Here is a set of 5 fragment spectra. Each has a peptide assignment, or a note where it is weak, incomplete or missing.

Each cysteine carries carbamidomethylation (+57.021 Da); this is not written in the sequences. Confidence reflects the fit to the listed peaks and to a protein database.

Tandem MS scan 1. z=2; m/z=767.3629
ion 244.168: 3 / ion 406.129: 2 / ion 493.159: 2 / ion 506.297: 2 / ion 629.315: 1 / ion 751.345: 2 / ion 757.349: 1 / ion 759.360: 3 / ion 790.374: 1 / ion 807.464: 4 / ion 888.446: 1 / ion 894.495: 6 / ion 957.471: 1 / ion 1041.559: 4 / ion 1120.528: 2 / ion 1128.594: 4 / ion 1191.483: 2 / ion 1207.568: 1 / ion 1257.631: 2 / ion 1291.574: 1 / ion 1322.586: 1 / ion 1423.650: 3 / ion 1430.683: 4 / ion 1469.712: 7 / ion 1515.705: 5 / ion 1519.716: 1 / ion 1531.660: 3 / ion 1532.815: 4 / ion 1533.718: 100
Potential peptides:
* M(ox)EESFSSK(hib)YVPK | good
Explained intensity: 76%; Measured neutral mass: 1532.711 Da
Peak labels:
244.17 → y_2
406.13 → b_3
493.16 → b_4
506.30 → y_4
629.32 → y_10^2
807.46 → y_6
894.50 → y_7
1041.56 → y_8
1128.59 → y_9
1191.48 → b_9
1257.63 → y_10
1533.72 → parent

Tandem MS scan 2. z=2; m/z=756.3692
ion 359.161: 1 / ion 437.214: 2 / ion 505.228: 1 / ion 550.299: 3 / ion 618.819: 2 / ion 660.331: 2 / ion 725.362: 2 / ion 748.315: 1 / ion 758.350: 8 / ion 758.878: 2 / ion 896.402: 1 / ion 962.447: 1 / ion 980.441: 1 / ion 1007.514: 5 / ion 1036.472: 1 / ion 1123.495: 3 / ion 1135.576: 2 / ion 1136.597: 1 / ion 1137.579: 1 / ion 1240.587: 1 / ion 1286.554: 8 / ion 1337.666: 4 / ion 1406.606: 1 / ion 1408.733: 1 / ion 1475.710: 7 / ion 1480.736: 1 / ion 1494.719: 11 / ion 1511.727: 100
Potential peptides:
* SSTTQDQK(hib)LFDR | tentative
Measured neutral mass: 1510.724 Da
Peak labels:
359.16 → b_4-H2O
437.21 → y_3
505.23 → b_5
550.30 → y_4
618.82 → y_9^2
660.33 → y_10-H2O^2
748.32 → b_7
962.45 → b_8
1007.51 → y_7
1135.58 → y_8
1337.67 → y_10
1511.73 → parent

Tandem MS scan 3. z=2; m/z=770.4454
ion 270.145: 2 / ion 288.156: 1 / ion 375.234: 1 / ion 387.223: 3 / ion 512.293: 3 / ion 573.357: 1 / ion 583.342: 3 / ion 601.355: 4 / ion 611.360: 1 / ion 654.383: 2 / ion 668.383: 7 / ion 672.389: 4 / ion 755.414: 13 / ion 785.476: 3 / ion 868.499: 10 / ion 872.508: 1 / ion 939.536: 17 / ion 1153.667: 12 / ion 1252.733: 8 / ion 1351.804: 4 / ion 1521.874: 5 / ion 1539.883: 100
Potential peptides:
* STVVK(hib)AISGVHTVR | good
Explained intensity: 96%; Measured neutral mass: 1538.876 Da
Peak labels:
270.15 → b_3-H2O
288.16 → b_3
375.23 → y_3
387.22 → b_4
512.29 → y_4
573.36 → a_5
601.36 → b_5
611.36 → y_5
654.38 → b_6-H2O
668.38 → y_6
672.39 → b_6
755.41 → y_7
785.48 → b_7
868.50 → y_8
872.51 → b_8
939.54 → y_9
1153.67 → y_10
1252.73 → y_11
1351.80 → y_12
1539.88 → parent

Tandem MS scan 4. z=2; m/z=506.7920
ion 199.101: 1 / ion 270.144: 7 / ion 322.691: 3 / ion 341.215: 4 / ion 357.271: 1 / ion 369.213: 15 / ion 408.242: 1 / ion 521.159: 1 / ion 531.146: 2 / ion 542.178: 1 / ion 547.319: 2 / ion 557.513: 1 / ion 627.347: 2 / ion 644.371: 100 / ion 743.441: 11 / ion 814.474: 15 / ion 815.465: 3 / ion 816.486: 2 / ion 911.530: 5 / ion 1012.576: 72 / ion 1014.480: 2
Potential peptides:
* TPAVPSAK(hib)R | good
Explained intensity: 92%; Measured neutral mass: 1011.569 Da
Peak labels:
270.14 → b_3
322.69 → y_5^2
369.21 → b_4
547.32 → y_4
627.35 → y_5-NH3
644.37 → y_5
743.44 → y_6
814.47 → y_7
911.53 → y_8
1012.58 → parent

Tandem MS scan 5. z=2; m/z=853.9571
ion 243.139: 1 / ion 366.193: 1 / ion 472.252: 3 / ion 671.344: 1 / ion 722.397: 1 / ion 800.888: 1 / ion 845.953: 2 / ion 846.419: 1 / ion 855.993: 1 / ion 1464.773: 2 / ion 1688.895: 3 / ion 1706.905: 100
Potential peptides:
* EIAENITK(hib)HLPNNK | speculative
Measured neutral mass: 1705.900 Da
Peak labels:
243.14 → b_2
472.25 → y_4
722.40 → y_6
1464.77 → y_12
1706.91 → parent

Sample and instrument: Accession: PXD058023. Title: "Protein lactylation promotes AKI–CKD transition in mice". organism=Mus musculus. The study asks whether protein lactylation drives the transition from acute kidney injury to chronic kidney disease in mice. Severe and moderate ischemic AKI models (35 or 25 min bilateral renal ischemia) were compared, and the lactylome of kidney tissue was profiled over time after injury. enzyme=trypsin. Source instrument: timsTOF Pro. Charge deconvolution was applied to those fragments whose charge was readable.